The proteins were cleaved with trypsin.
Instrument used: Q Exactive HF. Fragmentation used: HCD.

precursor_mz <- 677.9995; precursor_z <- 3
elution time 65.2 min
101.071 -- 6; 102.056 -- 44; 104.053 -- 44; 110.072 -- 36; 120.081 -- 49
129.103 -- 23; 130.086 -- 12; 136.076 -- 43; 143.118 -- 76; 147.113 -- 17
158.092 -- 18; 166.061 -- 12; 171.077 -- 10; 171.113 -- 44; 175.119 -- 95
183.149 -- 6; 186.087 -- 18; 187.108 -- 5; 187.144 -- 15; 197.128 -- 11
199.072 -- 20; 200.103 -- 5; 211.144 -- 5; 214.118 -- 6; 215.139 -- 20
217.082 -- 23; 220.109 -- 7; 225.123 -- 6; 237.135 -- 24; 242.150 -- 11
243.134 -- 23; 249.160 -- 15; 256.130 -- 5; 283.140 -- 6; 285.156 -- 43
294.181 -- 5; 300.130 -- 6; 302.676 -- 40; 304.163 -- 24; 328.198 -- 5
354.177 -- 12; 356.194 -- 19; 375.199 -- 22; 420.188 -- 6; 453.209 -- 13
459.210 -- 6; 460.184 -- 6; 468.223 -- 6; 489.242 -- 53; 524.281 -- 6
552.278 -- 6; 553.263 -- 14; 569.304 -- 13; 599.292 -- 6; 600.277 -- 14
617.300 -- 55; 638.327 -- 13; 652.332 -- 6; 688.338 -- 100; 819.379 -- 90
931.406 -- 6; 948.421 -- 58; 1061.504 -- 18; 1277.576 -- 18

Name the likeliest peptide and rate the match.
AVNAGGVSVSELEMAQNAER, 99%

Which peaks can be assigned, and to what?
688.338 [y6]; 175.119 [y1]; 819.379 [y7]; 143.118 [a2]; 948.421 [y8]; 617.300 [y5]; 489.242 [y4]; 104.053 [Imm-M]; 171.113 [b2]; 102.056 [Imm-E]; 285.156 [b3]; 304.163 [y2]; 217.082 [int SE]; 243.134 [int EL]; 375.199 [y3]; 215.139 [int EL-28]; 199.072 [int SE-18]; 356.194 [b4]; 158.092 [y1-17]; 1277.576 [y11]; 186.087 [int NA]; 1061.504 [y9]; 600.277 [y5-17]; 569.304 [b7]; 453.209 [b6-17]; 638.327 [b8-18]; 101.071 [Imm-Q]; 599.292 [y5-18]; 225.123 [int EL-18]; 460.184 [int EMAQ]; 300.130 [int NAGG]; 552.278 [b7-17]; 214.118 [int VN]; 459.210 [int SELE]; 200.103 [int AQ]; 328.198 [a4]; 187.108 [int VS]

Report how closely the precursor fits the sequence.
The calculated m/z comes out at 677.9970, for an error of +3.7 ppm.

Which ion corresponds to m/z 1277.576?
m/z 1277.576 corresponds to y11, i.e. the last 11 residues (SELEMAQNAER), charge 1+.

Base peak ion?
Identity of m/z 688.338: y6 - the last 6 residues (AQNAER), charge 1+.